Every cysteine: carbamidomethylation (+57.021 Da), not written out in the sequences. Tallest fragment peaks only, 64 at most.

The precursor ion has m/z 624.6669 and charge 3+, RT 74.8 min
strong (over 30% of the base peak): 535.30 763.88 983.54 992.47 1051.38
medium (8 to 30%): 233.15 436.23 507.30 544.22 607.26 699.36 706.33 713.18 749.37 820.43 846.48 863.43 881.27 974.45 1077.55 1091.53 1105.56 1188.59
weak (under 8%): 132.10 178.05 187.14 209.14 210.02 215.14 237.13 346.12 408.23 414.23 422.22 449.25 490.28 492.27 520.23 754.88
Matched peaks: 132.10 is y1 +I, 233.15 is y2 +T, 436.23 is b4, 535.30 is b5 +V, 846.48 is b8 +PTL, 983.54 is b9 +H, 492.27 is b9^2, 699.36 is b13^2, 763.88 is b14^2 +E, 820.43 is b15^2 +L, 215.14 is y2-H2O, 754.88 is b14-H2O^2, 408.23 is a4, 507.30 is a5, 209.14 is internal HV-CO, 237.13 is internal HV, 346.12 is internal SEE, 422.22 is internal GQHV, 449.25 is internal PTLH, 544.22 is internal PTSEE
Top hit: LGQHVPTLHPTSEELTI (0.99)
Error: -0.0 ppm; Matched intensity: 51%; Bonds covered: 8 of 16; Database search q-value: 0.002; Observed mass: 1870.979 Da; Order taken from the database: L1-H4, P6-L8, P10-E13

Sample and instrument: Sample species: Homo sapiens. Recorded for this sample: clinical group: ovarian cancer metastasis; extract: ECM enrichment, urea solubilization, trypsin digest. Protein cleavage by trypsin. The experiment used Q Exactive as its mass spectrometer.